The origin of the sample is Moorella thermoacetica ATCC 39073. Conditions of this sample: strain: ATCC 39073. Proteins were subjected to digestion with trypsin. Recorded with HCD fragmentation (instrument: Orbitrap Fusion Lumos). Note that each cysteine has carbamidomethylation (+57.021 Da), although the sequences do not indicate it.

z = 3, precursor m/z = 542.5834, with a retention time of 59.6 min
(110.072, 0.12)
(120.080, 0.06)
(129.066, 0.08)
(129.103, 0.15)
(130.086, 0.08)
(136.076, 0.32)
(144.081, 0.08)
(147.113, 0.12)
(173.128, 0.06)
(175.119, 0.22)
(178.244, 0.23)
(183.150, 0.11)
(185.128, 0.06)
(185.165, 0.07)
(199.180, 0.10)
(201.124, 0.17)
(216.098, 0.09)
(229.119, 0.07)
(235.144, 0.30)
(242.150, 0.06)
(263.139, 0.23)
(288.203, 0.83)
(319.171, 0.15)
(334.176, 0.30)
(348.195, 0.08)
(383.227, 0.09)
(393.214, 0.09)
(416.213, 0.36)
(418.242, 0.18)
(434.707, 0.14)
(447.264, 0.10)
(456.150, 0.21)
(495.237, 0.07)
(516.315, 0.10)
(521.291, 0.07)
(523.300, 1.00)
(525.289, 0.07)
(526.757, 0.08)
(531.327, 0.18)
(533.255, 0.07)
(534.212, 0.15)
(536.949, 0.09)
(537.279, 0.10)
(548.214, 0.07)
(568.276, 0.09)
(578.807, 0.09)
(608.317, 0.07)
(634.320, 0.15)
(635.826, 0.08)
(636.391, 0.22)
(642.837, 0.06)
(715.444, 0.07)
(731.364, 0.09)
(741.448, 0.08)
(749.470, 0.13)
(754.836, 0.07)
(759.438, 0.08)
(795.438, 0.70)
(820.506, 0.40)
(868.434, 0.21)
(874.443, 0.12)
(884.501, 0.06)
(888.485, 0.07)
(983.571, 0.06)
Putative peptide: VEETDSPDALLVSGR + a calcium ion in place of two protons (+37.947 Da) (site open) - more likely than not
Neutral mass: 1624.728 Da
Peak labels: {"175.119": "y1", "319.171": "y3", "418.242": "y4", "531.327": "y5", "715.444": "y7", "526.757": "y10++", "229.119": "b2", "754.836": "y14-H2O++", "201.124": "a2"}